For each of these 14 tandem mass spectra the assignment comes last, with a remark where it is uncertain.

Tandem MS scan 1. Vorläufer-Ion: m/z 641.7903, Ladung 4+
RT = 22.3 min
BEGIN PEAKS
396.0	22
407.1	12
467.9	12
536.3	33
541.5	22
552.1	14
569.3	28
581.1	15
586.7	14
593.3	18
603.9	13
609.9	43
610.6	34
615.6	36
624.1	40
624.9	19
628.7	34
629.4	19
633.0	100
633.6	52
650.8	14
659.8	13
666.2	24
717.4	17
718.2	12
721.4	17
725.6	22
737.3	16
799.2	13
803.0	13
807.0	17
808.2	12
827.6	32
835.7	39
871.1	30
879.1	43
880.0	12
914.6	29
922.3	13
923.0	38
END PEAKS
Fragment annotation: no assignments
Match: none found

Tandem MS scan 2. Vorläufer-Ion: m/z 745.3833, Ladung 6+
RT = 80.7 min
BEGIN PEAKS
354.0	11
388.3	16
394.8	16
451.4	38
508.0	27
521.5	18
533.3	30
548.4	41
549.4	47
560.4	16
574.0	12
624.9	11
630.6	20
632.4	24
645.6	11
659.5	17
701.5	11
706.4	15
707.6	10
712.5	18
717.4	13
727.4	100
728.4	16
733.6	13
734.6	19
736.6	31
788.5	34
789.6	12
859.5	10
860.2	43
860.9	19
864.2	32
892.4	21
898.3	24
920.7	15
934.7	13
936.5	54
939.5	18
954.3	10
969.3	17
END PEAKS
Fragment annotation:
549.4 y9^2
860.2 y22^3
451.4 b6^2
788.5 b5
898.3 y23^3
659.5 b4
969.3 y25^3
560.4 b3
706.4 y6
789.6 b5 iso1
354.0 y6^2
Match: [TMTpro]-ALAVELLDK[TMTpro]VNNPDNHAHYTEADDDDFEPHAIIR with an M+1 precursor (85%); alternatively none of these (15%)

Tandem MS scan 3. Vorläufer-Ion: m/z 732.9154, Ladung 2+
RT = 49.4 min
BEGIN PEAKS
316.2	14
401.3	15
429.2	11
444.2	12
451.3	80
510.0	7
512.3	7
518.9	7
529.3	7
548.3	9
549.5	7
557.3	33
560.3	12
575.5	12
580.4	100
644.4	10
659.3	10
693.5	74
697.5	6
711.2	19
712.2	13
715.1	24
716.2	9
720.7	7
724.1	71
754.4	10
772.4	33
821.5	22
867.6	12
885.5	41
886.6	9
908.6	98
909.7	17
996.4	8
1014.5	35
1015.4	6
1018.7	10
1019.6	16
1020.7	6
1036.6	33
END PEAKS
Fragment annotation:
580.4 y2
908.6 y5
451.3 y1
693.5 y3
724.1 precursor-H2O^2
885.5 b8
1014.5 b9
772.4 b7
1036.6 y6
557.3 b5
821.5 y4
909.7 y5 iso1
1019.6 y6-NH3
401.3 a4
316.2 b3
575.5 y7^2
429.2 b4
754.4 b7-H2O
1018.7 y6-H2O
644.4 b6
886.6 b8 iso1
996.4 b9-H2O
518.9 y6^2
529.3 a5
510.0 y6-H2O^2
1020.7 y6-NH3 iso1
1015.4 b9 iso1
Match: ISDIQSQLEK[TMTpro] (99%)

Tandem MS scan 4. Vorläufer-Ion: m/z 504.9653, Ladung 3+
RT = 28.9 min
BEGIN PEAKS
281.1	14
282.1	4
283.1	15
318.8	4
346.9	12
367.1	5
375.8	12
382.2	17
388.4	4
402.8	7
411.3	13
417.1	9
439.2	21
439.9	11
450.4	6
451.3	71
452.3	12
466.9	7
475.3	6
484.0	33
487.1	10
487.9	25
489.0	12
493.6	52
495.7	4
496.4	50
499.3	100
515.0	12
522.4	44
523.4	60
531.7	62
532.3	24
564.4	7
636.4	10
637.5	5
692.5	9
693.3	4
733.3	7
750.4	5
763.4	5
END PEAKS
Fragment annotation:
499.3 precursor-H2O^3
451.3 y1
531.7 b7^2
496.4 b6^2
522.4 y2
439.2 b5^2
382.2 b4^2
283.1 b2^2
411.3 y5^2
346.9 b3^2
375.8 y4^2
452.3 y1 iso1
636.4 y3
692.5 b3
564.4 b2
475.3 y6^2
763.4 b4
637.5 y3 iso1
750.4 y4
693.3 b3 iso1
318.8 y3^2
Match: K[TMTpro]MQANNAK[TMTpro] (65%); alternatively [TMTpro]-KMQANNAK[TMTpro] (25%)

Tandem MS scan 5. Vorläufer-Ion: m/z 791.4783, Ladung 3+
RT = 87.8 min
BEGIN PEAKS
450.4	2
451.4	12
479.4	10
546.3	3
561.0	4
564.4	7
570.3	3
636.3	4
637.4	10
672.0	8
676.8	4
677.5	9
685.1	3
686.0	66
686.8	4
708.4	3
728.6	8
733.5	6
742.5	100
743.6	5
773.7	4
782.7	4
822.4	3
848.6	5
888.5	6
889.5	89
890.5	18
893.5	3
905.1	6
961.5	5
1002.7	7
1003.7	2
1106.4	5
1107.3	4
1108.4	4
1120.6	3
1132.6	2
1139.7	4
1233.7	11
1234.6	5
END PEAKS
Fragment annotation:
742.5 b11^2
889.5 y5
686.0 b10^2
890.5 y5 iso1
451.4 y1
1233.7 b9
479.4 b7^2
677.5 y3
1002.7 y6
564.4 y2
961.5 b15^2
1234.6 b9 iso1
1139.7 y7
561.0 b8^2
708.4 y9^2
546.3 b3
1120.6 b8
1003.7 y6 iso1
Match: [TMTpro]-GLAP[Oxidation]VQAYLHIPDIIK[TMTpro] (70%); alternatively none of these (30%)

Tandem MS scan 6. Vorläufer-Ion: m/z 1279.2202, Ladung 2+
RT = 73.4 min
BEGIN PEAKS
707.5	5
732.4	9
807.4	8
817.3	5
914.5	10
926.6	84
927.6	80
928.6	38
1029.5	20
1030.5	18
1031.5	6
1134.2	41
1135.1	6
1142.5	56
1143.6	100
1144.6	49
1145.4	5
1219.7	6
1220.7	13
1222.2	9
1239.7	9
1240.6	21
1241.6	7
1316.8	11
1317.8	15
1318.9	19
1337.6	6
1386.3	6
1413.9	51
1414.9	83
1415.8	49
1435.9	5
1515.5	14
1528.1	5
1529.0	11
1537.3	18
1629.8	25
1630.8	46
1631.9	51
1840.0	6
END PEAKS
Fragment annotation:
926.6 y6
1142.5 b7
1413.9 y11
1629.8 b12
1029.5 b6
1316.8 y10
914.5 b5
732.4 y4
1239.7 b8
1840.0 y15-H2O
1219.7 y9
707.5 y11^2
Match: [TMTpro]-ETYTDDLPPPPVPPPAIK[TMTpro] with an M+2 precursor (90%)

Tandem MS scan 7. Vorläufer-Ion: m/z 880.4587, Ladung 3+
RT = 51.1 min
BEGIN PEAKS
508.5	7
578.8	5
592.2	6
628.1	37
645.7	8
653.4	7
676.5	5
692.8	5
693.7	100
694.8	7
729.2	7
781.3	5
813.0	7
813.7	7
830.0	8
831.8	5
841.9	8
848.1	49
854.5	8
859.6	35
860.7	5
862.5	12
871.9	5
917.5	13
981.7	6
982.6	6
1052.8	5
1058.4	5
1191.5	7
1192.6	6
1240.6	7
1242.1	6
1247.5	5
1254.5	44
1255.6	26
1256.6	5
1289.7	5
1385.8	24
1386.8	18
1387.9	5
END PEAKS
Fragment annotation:
693.7 y11^2
848.1 precursor-H3PO4^3
1254.5 b8
628.1 b8^2
1255.6 b8 iso1
1385.8 y11
1386.8 y11 iso1
917.5 b5-H3PO4
830.0 b12^2
729.2 y12^2
1191.5 y9
813.0 y14^2
592.2 b7^2
981.7 y7
1192.6 y9 iso1
578.8 b8-H3PO4^2
781.3 b12-H3PO4^2
Match: [TMTpro]-EEERS[Phospho]PAAPPPLPTTSSGK[TMTpro] (95%)

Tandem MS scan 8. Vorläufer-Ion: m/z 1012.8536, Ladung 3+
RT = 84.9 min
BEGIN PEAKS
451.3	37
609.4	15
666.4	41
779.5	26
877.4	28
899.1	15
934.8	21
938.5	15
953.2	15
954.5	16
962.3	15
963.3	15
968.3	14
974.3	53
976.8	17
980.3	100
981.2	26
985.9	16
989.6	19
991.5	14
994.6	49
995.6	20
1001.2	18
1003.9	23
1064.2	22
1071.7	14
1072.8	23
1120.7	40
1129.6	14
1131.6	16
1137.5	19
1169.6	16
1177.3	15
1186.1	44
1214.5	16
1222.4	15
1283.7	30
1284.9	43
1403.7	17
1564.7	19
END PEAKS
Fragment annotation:
980.3 precursor-H3PO4^3
1186.1 b18^2
1284.9 b21-H2O^2
666.4 y4
1120.7 b17-H2O^2
451.3 y1
1283.7 b8
877.4 y14^2
779.5 y5
1072.8 b16^2
1064.2 b16-H2O^2
934.8 y15^2
1137.5 b18-H3PO4^2
1564.7 b11
989.6 y16-H2O^2
1169.6 b7
954.5 b5
1214.5 b19^2
609.4 y3
1177.3 b18-H2O^2
1129.6 b17^2
Match: [TMTpro]-DYEIESQNPLAS[Phospho]PTNTLLGSAK[TMTpro] (75%); alternatively [TMTpro]-DYEIESQNPLASPT[Phospho]NTLLGSAK[TMTpro] (10%); alternatively [TMTpro]-DYEIESQNPLASPTNT[Phospho]LLGSAK[TMTpro] (5%)

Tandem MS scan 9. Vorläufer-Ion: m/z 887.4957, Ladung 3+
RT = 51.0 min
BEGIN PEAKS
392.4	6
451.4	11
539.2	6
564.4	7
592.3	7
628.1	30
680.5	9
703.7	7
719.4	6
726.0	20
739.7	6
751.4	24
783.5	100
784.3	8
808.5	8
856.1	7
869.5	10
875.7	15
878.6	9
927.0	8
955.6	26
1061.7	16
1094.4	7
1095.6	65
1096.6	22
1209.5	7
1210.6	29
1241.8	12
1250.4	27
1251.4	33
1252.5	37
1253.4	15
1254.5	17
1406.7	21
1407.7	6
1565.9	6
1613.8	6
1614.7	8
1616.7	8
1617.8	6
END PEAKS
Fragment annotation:
783.5 b9^2
1095.6 y7
628.1 b6^2
1210.6 y8
955.6 y12^2
751.4 b4
1096.6 y7 iso1
1406.7 y10
726.0 b8^2
1061.7 y14^2
451.4 y1
680.5 y3
927.0 b12^2
808.5 y4
592.3 b5^2
1407.7 y10 iso1
1565.9 b9
739.7 y11^2
392.4 b1
Match: [TMTpro]-SFPDK[TMTpro]APVN[Deamidated]GTEQTQK[TMTpro] (99%)

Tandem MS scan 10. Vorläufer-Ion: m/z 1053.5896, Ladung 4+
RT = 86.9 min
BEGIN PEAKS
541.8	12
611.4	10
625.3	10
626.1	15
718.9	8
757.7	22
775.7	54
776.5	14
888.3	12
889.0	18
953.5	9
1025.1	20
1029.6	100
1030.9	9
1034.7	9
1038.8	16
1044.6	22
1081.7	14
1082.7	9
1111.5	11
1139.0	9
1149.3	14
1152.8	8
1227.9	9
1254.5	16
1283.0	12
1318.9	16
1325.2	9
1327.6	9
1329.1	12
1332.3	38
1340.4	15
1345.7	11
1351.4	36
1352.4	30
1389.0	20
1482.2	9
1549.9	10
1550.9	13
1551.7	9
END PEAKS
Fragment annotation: no assignments
Match: not identified

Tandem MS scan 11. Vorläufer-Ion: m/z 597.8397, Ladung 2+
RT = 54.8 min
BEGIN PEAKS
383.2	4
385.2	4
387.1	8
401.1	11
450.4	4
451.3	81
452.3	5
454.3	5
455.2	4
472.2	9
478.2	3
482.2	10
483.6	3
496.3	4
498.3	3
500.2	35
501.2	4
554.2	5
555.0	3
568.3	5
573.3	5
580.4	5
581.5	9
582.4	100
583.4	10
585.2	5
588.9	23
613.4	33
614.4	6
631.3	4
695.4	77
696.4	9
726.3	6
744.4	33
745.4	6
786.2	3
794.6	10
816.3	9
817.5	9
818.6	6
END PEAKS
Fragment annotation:
582.4 y2
451.3 y1
695.4 y3
500.2 b5
613.4 b6
744.4 b7
588.9 precursor-H2O^2
401.1 b4
482.2 b5-H2O
583.4 y2 iso1
794.6 y4
696.4 y3 iso1
472.2 a5
726.3 b7-H2O
614.4 b6 iso1
745.4 b7 iso1
452.3 y1 iso1
383.2 b4-H2O
501.2 b5 iso1
Match: LDGDVLMK[TMTpro] (99%)

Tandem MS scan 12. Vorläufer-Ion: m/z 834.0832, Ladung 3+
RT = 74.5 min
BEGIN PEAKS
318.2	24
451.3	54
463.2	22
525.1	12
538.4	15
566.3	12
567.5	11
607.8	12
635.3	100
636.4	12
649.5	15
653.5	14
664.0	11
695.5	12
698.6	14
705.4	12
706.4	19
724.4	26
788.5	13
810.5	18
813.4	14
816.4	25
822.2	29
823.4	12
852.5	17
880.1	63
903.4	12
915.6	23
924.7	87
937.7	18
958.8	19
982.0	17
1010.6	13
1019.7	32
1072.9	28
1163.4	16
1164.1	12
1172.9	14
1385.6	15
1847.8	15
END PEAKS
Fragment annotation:
451.3 y3
937.7 b6 or b14^2
982.0 b15^2
1163.4 b18^2
538.4 y4
698.6 b10-H2O^2
664.0 b9^2
Match: [TMTpro]-TTNQSTEFLSFQDASSLYR with an M+1 precursor (55%); alternatively none of these (45%)

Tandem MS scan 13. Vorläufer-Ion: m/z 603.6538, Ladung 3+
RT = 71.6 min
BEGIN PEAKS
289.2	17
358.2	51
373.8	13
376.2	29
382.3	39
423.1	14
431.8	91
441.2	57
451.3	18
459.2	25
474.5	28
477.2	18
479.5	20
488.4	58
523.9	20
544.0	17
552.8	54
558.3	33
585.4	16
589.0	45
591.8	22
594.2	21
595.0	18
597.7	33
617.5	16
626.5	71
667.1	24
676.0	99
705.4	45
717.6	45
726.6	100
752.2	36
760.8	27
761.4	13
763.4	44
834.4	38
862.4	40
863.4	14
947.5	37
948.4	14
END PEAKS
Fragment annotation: no assignments
Match: not identified

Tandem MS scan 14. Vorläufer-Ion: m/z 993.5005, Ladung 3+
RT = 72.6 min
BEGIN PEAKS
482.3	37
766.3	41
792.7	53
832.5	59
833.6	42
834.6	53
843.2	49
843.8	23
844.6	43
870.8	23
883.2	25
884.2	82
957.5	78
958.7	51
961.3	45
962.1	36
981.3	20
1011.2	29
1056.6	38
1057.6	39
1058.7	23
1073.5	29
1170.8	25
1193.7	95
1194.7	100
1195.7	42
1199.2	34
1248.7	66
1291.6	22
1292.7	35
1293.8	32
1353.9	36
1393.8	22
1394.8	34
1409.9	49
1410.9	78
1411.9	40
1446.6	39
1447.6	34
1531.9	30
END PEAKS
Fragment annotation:
1193.7 y11
957.5 y9
1248.7 b20^2
958.7 y9 iso1
961.3 b14^2
766.3 y14^2
1056.6 y10
482.3 y4
1353.9 b22^2
1292.7 y12
1199.2 b19^2
1293.8 y12 iso1
1073.5 y20^2
1011.2 b15^2
1170.8 b18^2
843.8 b12^2 or y16^2
1393.8 y13
1291.6 b8
Match: [TMTpro]-C[Methylthio]SYQ[Deamidated]PTMEGVHTVHVTFAGVPIPR with an M+1 precursor (85%); alternatively none of these (15%)

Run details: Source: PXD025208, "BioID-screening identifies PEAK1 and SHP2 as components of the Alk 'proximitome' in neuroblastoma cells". Material from Homo sapiens was analysed. Streptavidin pull-down of biotinylated proteins, on-bead LysC/trypsin digestion, TMTpro 16-plex labelling, high-pH reversed-phase fractionation into 5 fractions; nanoLC C18 on Orbitrap Fusion Lumos, SPS-MS3 reporter quantitation. Recorded for this sample: strain: neuroblastoma cell line expressing inducible ALK-BirA*; material: cells; extract: streptavidin pull-down of biotinylated proteins. Protease: trypsin. Fragmentation by CID; spectra measured on Orbitrap Fusion Lumos. MS2 resolution: low (0.5 m/z tolerance).